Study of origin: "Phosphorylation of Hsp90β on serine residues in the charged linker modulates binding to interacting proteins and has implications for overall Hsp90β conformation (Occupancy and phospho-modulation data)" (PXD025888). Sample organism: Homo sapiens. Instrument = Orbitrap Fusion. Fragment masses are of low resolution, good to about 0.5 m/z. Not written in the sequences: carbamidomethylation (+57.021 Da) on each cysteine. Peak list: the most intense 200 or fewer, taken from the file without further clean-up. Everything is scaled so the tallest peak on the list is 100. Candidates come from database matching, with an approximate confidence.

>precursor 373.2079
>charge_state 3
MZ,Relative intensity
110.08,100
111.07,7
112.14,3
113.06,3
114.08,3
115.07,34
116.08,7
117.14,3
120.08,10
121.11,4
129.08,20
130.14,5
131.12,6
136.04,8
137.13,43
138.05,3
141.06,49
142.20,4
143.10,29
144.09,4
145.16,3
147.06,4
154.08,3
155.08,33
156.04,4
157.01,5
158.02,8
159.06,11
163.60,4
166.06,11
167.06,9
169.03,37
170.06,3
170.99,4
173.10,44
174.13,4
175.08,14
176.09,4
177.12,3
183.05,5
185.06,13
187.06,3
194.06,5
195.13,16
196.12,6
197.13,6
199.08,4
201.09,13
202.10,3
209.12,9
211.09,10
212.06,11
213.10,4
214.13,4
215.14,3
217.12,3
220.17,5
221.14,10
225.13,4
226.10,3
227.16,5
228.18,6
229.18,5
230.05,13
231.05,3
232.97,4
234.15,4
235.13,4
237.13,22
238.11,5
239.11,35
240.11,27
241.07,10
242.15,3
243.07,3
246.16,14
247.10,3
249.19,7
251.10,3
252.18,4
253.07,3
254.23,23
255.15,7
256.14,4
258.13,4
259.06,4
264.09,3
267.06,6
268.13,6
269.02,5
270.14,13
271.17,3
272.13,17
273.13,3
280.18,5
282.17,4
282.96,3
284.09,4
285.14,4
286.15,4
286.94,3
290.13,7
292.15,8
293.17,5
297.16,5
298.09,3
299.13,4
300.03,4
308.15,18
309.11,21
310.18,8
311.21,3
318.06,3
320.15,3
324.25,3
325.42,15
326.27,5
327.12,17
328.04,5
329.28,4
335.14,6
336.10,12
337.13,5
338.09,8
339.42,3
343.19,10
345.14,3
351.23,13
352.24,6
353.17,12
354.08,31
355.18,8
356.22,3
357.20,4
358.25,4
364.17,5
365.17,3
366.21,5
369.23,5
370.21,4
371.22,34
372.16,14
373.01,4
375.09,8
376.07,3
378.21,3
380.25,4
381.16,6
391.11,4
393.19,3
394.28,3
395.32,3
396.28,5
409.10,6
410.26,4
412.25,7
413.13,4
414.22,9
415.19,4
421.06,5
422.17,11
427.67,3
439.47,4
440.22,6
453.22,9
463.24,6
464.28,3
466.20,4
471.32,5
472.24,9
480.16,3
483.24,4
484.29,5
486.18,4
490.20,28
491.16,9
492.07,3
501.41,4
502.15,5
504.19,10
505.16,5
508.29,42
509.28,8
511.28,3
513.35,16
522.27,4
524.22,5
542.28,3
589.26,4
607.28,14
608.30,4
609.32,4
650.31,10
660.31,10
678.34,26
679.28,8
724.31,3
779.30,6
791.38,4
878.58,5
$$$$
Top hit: PAASLAVHTDK[+8.0142], 0.99
PTMs: a heavy SILAC label on K11; Calculated monoisotopic mass: 1116.6019 Da; Mass error: -0.0 ppm; Share of listed intensity explained: 27%; Backbone bonds with an ion: 7 of 10; Protein match: Periodic tryptophan protein 1 homolog (PWP1, Q13610); Precursor neutral mass: 1116.602 Da
Assigned peaks:
155.08,y1 +K[+8.0142]
270.14,y2 +D
508.29,y4 +HT
607.28,y5 +V
678.34,y6 +A
791.38,y7 +L
169.03,b2 +PA
327.12,b4 +AS
440.22,b5 +L
511.28,b6 +A
137.13,y1-H2O
353.17,y3-H2O
490.20,y4-H2O
309.11,b4-H2O
422.17,b5-H2O
141.06,a2
110.08,imm H
509.28,y4 isotope
608.30,y5 isotope
679.28,y6 isotope